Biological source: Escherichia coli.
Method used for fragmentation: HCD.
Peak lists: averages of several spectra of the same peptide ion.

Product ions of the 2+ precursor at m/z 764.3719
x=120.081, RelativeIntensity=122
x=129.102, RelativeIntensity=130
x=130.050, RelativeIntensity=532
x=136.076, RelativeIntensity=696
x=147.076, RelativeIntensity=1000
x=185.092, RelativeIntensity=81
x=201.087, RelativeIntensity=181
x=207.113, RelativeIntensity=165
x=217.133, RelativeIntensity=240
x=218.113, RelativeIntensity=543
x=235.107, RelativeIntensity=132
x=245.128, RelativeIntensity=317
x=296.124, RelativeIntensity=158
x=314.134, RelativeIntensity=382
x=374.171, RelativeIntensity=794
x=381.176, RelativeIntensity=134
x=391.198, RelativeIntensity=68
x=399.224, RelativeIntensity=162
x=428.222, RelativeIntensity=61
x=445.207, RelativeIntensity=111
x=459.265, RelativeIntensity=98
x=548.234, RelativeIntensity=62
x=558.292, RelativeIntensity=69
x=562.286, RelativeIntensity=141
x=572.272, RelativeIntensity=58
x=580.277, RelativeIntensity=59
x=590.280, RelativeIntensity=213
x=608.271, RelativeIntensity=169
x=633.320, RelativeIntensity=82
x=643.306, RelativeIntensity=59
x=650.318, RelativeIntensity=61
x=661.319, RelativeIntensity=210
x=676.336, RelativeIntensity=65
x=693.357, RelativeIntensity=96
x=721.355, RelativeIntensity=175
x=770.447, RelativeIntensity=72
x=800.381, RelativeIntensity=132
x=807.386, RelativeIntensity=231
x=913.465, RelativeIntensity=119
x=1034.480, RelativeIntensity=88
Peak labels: 147.076: y1 | 218.113: y2 | 381.176: y3 | 807.386: y7 | 235.107: b2 | 608.271: b5 | 721.355: b6 | 1034.480: b9 | 130.050: y1-NH3 | 201.087: y2-NH3 | 207.113: a2 | 580.277: a5 | 693.357: a6 | 185.092: PS internal | 217.133: PF-CO internal | 245.128: PF internal | 296.124: PSE-H2O internal | 314.134: PSE internal | 374.171: PFE internal | 445.207: APFE internal | 590.280: PSEIY internal | 661.319: PSEIYA internal | 120.081: immonium F | 136.076: immonium Y
Putative peptide: YAPFEIPSEIYAQ - very high
Mods: none; Monoisotopic mass: 1526.7293 Da; Matched intensity: 83%; Backbone bonds with an ion: 7 of 12; Protein: Transketolase 1 (tktA, P27302)